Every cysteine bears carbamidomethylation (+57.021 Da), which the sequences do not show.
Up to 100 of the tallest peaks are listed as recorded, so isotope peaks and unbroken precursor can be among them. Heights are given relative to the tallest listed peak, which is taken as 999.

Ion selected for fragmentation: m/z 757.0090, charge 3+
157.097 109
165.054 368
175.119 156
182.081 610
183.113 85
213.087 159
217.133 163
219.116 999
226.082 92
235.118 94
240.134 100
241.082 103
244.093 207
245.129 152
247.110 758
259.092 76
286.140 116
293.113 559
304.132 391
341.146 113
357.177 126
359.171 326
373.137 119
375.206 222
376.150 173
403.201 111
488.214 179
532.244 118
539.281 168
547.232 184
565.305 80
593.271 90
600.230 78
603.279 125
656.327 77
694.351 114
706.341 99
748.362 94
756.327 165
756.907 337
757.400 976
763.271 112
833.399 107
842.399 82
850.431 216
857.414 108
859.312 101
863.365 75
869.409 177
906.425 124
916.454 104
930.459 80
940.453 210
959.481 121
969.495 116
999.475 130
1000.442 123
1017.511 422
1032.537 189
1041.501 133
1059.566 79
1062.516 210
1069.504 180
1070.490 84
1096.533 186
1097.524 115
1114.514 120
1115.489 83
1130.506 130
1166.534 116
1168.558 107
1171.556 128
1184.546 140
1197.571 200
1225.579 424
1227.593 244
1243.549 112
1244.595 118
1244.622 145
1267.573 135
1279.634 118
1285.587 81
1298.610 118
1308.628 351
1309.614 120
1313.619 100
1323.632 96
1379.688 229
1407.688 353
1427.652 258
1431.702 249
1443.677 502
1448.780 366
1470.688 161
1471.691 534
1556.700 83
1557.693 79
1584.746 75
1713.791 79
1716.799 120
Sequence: M[+15.9949]VGVEAIKDHPDYPFNEEY
Assignment confidence: very high
Not ruled out: none in contention
Modifications: oxidation on M1; Chemical formula: C102H145N23O34S; Theoretical neutral mass: 2268.0045 Da; Precursor error: +0.3 ppm; Explained intensity: 37%; Bond coverage: 10 of 18; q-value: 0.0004; Measured neutral mass: 2268.005 Da
Identified fragments:
182.081  y(1)
247.110  b(2)
304.132  b(3)
403.201  b(4)
532.244  b(5)
603.279  b(6)
959.481  b(9)
1096.533  b(10)
1308.628  b(12)
1471.691  b(13)
293.113  y(2)-H2O
183.113  b(2)-CH4SO
240.134  b(3)-CH4SO
539.281  b(6)-CH4SO
1244.622  b(12)-CH4SO
1407.688  b(13)-CH4SO
906.425  b(16)-H2O++
219.116  a(2)
375.206  a(4)
286.140  GVE internal
357.177  GVEA internal
359.171  PFN internal
373.137  NEE internal
376.150  PDY internal
488.214  PFNE internal

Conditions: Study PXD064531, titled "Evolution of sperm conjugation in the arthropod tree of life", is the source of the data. Enzymatic digestion was performed using trypsin. The experiment used Orbitrap Fusion Lumos as its mass spectrometer.